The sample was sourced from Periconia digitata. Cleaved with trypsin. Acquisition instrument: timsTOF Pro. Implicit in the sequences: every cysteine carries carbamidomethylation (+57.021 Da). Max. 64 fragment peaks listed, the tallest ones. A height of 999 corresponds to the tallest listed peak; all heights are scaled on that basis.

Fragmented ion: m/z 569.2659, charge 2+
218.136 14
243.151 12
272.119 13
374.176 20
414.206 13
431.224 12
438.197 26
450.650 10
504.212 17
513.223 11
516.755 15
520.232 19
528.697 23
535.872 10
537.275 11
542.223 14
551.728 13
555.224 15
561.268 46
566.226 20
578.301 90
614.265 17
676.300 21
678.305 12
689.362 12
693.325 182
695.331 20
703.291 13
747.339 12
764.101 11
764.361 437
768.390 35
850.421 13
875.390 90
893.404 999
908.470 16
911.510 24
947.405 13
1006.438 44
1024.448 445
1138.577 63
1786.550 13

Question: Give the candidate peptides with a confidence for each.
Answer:
1. IMEADFQQR (prob. 0.99)

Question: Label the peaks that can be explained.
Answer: 374.176 [b3], 414.206 [y3-NH3], 438.197 [y7-H2O 2+], 504.212 [y8-NH3 2+], 542.223 [b5-H2O], 561.268 [y4-NH3], 578.301 [y4], 676.300 [y5-NH3], 693.325 [y5], 747.339 [y6-NH3], 764.361 [y6], 875.390 [y7-H2O], 893.404 [y7], 1006.438 [y8-H2O], 1024.448 [y8]

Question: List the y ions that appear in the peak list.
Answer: y4, y5, y6, y7 and y8.

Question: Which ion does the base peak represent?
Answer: The identity of the m/z 893.404 peak is y7: the last 7 residues (EADFQQR), charge 1+.

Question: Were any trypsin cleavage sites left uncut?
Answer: The peptide contains none.